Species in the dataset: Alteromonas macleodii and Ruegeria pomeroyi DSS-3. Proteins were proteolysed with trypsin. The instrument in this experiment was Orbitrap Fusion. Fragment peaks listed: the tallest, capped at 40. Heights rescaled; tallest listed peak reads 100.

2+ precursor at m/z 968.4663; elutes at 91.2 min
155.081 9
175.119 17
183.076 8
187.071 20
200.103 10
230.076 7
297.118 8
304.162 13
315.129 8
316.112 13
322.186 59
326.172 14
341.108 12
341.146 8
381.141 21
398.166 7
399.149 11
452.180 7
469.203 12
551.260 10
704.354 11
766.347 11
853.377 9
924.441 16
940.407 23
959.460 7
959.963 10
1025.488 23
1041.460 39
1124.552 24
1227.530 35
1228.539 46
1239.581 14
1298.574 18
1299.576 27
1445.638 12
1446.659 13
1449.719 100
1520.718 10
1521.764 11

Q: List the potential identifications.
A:
* QADTAPLDVTGYGTLEER 99%

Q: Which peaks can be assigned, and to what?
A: 1449.719 y13 | 1124.552 y10 | 1025.488 y9 | 187.071 int AD | 175.119 y1 | 924.441 y8 | 326.172 int PLD | 1239.581 y11 | 304.162 y2 | 469.203 b5-18 | 704.354 y6 | 399.149 b4-17 | 959.963 prec-17^2+ | 200.103 b2 | 315.129 b3 | 297.118 b3-18 | 183.076 b2-17 | 959.460 prec-18^2+ | 398.166 b4-18
Likely interfering peptide: GDGEEFAWTSSSQGGDFR [z=2] - 230.076 b3 | 322.186 y2 | 551.260 y5 | 766.347 y7 | 853.377 y8 | 940.407 y9 | 1041.460 y10 | 1227.530 y11 | 1298.574 y12 | 1445.638 y13